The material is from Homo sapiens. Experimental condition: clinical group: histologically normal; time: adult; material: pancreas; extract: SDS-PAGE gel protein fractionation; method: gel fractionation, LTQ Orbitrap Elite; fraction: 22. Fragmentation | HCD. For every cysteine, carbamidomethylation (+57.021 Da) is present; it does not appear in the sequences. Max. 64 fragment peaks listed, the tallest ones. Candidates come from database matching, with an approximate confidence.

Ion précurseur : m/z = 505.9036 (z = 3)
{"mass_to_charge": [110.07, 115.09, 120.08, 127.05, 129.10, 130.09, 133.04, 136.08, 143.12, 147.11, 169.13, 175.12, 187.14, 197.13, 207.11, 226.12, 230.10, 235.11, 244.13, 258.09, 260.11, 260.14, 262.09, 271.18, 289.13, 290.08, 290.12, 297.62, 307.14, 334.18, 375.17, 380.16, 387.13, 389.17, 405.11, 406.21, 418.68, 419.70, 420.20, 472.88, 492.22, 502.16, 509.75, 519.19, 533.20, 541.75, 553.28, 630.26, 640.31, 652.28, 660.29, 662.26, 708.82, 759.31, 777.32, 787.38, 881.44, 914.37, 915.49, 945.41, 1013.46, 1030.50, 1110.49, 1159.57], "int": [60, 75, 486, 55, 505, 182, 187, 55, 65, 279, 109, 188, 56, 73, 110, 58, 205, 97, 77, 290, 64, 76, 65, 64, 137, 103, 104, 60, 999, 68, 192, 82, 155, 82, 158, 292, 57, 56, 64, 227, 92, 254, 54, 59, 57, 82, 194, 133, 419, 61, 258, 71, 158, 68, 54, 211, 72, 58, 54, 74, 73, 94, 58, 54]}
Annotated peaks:
y1+ +K 147.11
y2+ +C 307.14
y3+ +V 406.21
y4+ +F 553.28
y5+ +S 640.31
y6+ +F 787.38
y8+ +DK 1030.50
y10++ +CE 660.29
y11++ +P 708.82
y11+++ 472.88
b2+ +VP 197.13
b9+ 1110.49
y1-H2O+ 129.10
y1-NH3+ 130.09
y2-H2O+ 289.13
y2-NH3+ 290.12
b8-H2O+ 945.41
a2+ 169.13
int. FS-CO 207.11
int. PC-CO 230.10
int. FS 235.11
int. DK 244.13
int. PC 258.09
int. VC 260.11
int. CE-CO 262.09
int. CE 290.08
int. SFV 334.18
int. PCE 387.13
int. CED 405.11
int. PCED 502.16
int. CEDK 533.20
int. PCEDK 630.26
int. PCEDKF 777.32
imm F 120.08
imm C(cam) 133.04
Shortlist:
  VPCEDKFSFVCK: 99%
PTMs: only the fixed ones | Formula: C67H102N16O20S2 | Precursor mass error: -0.5 ppm | Bonds covered: 9 of 11 | Source protein: Lithostathine-1-alpha (REG1A, P05451) | Neutral mass: 1514.689 Da | Order not fixed by the main ion series: C3-E4, D5-K6